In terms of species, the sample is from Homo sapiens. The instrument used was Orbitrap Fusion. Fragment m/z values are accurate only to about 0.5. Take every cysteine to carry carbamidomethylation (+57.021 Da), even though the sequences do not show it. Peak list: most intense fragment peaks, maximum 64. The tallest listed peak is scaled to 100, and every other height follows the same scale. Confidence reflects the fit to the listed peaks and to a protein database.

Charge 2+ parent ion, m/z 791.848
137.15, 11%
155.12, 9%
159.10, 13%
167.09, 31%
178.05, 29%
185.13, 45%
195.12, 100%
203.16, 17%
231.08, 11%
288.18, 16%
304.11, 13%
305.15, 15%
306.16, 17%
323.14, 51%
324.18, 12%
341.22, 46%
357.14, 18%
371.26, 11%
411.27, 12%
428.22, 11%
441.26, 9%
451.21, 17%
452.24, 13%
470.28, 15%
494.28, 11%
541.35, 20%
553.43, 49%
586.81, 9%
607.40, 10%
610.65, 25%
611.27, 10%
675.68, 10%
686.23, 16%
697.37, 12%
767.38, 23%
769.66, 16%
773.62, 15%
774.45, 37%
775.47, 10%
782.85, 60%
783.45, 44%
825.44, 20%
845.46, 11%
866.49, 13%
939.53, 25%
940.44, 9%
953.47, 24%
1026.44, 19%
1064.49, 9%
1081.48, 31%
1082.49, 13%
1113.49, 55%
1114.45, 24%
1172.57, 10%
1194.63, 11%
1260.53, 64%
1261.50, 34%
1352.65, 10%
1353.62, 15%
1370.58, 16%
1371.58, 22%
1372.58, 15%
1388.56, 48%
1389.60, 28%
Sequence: GHQFSCVCLHGDR(+10) (confident)
Mods: a heavy SILAC label on R13 | Formula: C58[13C]6H97N19[15N]4O20S2 | Calculated mass: 1581.6804 Da | Explained intensity: 51% | Backbone bonds with an ion: 10 of 12 | Protein: ATP-dependent RNA helicase DDX1 (DDX1, Q92499) | Species: Homo sapiens | Neutral mass: 1581.681 Da | Order not fixed by the main ion series: G1-H2, G11-D12
Explained peaks: y1 = 185.13; y3 = 357.14; y4 = 494.28; y5 = 607.40; y6 = 767.38; y7 = 866.49; y8 = 1026.44; y9 = 1113.49; y10 = 1260.53; y11 = 1388.56; b2 = 195.12; b3 = 323.14; b4 = 470.28; y11-NH3 = 1371.58; b3-H2O = 305.15; b3-NH3 = 306.16; a2 = 167.09; y11-H2O or a12 = 1370.58; p-H2O++ = 782.85; y9 13C = 1114.45; y10 13C = 1261.50; y11-NH3 13C = 1372.58; y11 13C = 1389.60